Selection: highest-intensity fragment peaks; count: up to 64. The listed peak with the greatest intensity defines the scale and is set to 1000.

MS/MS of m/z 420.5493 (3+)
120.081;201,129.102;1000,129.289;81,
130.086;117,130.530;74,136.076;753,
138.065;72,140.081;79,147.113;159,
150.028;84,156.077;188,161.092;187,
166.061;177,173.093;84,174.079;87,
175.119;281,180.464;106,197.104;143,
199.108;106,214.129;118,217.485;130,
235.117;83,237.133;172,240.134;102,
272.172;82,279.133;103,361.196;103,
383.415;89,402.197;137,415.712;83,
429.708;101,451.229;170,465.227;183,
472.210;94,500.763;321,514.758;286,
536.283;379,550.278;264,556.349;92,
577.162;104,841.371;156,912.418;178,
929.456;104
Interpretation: GREETREAVAAA
Probability: 99%
Mods: none
Intensity explained: 24%
Backbone bonds with an ion: 6 of 11
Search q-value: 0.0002
Residues whose order the peaks leave open: G1-R2, T5-E7
Assignments:
120.081;201 none,129.102;1000 none,129.289;81 none,
130.086;117 none,130.530;74 none,136.076;753 none,
138.065;72 none,140.081;79 none,147.113;159 none,
150.028;84 none,156.077;188 none,161.092;187 y2,
166.061;177 none,173.093;84 none,174.079;87 none,
175.119;281 none,180.464;106 none,197.104;143 b2-NH3,
199.108;106 none,214.129;118 b2,217.485;130 none,
235.117;83 none,237.133;172 none,240.134;102 none,
272.172;82 none,279.133;103 none,361.196;103 none,
383.415;89 none,402.197;137 none,415.712;83 none,
429.708;101 b7^2+,451.229;170 none,465.227;183 b8^2+,
472.210;94 b4,500.763;321 none,514.758;286 b9^2+,
536.283;379 none,550.278;264 b10^2+,556.349;92 none,
577.162;104 none,841.371;156 b7-NH3,912.418;178 b8-NH3,
929.456;104 b8

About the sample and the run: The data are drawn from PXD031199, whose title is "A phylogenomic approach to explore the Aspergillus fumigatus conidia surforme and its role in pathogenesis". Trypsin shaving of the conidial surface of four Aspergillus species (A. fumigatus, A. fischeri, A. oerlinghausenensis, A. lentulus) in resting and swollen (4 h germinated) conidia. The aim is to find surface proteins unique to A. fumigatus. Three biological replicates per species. Sample details: material: conidial surface peptides (trypsin shaving); medium: potato dextrose agar. Digestion of the proteins employed trypsin. Recorded on Q Exactive HF.